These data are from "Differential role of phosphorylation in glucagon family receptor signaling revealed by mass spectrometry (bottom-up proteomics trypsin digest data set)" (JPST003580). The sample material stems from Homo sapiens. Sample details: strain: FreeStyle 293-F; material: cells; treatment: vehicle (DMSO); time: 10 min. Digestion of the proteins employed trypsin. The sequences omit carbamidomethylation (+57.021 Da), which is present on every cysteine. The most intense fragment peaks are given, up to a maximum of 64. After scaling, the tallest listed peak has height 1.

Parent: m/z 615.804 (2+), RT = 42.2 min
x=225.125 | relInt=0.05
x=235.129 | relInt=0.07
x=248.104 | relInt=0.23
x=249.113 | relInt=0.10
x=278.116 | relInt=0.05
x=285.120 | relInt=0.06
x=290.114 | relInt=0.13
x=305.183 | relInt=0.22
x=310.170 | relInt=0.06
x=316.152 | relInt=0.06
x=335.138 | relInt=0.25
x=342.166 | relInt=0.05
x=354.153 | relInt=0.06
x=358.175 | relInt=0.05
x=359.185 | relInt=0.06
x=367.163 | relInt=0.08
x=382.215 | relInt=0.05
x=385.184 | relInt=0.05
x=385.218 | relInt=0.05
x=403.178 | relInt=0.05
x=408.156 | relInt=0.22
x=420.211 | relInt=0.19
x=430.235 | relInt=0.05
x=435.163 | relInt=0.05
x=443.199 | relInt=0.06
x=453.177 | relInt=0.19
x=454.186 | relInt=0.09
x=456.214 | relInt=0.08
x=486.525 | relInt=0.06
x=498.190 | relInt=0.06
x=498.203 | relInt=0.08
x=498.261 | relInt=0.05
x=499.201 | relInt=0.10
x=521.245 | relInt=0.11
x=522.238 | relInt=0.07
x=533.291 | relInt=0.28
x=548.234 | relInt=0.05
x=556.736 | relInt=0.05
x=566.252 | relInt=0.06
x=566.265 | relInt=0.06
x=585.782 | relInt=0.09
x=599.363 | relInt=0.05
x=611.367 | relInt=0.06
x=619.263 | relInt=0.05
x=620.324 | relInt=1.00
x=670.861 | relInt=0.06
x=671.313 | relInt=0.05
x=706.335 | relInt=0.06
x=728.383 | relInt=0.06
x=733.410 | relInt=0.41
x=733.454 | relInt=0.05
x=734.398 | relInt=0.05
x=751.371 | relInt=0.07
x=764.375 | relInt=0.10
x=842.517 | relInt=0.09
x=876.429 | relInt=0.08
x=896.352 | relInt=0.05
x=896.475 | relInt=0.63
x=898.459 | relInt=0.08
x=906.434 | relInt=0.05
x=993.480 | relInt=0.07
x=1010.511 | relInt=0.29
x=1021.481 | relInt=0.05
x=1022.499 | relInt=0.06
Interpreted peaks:
- 498.261: y(3)+ +HWR
- 896.475: y(7)+
- 1010.511: y(9)+ +GG
- 278.116: b(3)+ +YGG
- 335.138: b(4)+ +G
- 993.480: y(9)-NH3+
Leading candidate: YGGGTSPLHWR (highly likely)
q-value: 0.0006 | Organism: Homo sapiens | Neutral mass: 1229.593 Da | Stretches of unproven order: Y1-G2, T5-L8, H9-R11